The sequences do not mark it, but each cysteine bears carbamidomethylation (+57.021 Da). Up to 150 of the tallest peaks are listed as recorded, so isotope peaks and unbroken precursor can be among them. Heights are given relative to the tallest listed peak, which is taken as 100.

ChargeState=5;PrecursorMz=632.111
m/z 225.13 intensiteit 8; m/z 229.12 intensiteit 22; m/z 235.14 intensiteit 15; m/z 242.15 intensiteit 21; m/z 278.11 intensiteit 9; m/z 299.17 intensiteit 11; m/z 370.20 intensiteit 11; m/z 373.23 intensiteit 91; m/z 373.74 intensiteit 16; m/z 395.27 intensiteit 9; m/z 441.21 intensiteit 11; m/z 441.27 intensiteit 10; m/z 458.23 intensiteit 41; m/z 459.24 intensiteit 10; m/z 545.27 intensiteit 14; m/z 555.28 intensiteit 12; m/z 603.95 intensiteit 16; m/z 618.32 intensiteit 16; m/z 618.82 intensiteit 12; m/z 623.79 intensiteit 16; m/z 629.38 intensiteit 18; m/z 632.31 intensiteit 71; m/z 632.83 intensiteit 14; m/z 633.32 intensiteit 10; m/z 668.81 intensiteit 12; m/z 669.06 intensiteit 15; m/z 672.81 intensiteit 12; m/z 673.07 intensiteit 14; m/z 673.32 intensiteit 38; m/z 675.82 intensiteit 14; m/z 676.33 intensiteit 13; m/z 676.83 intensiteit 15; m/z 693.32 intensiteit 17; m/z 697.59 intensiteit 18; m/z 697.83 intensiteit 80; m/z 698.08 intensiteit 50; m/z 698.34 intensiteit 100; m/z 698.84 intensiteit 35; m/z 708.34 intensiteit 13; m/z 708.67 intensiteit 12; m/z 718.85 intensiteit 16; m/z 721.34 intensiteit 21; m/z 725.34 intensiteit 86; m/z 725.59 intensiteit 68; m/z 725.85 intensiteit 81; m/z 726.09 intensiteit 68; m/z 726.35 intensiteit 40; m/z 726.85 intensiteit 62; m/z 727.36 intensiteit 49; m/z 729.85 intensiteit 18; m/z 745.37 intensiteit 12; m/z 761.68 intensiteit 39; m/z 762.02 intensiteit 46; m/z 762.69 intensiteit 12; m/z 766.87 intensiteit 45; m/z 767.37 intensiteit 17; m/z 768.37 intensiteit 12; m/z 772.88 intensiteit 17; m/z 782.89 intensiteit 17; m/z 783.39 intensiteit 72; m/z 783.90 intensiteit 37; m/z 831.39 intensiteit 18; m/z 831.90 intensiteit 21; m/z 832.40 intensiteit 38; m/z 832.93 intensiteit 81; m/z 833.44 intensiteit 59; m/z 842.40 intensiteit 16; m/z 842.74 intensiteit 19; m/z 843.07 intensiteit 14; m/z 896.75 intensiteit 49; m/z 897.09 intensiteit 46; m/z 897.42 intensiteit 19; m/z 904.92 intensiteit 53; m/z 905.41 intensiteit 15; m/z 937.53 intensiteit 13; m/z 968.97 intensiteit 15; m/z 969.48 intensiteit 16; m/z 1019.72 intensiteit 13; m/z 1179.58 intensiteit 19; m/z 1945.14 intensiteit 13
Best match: AGLQVYNKCWKFEHCNFNDVTTRLR
Match confidence: 0.99
Mods: only the fixed ones | Monoisotopic mass: 3155.5182 Da | Explained intensity: 33% | Backbone bonds with an ion: 13 of 24 | Protein: CD59 glycoprotein (CD59, P13987) | Position in protein: 56-80
Matched peaks:
373.23 y6++
618.32 y10++
698.34 y11++
766.87 y12++
831.39 y13++
904.92 y14++
968.97 y15++
708.34 y16+++
761.68 y17+++
842.40 y19+++
896.75 y20+++
242.15 b3
370.20 b4
629.38 y5-NH3
299.17 int(GLQ)
373.74 y6++ iso1
618.82 y10++ iso1
698.84 y11++ iso1
708.67 y16+++ iso1
762.02 y17+++ iso1
767.37 y12++ iso1
831.90 y13++ iso1
832.40 y13++ iso2
842.74 y19+++ iso1
843.07 y19+++ iso2
969.48 y15++ iso1

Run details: The sample comes from Homo sapiens. Sample conditions: material: urine; method: MStern blot, Q Exactive, 75 min gradient, DDA. Digestion protease: trypsin. Peptides were fragmented with HCD.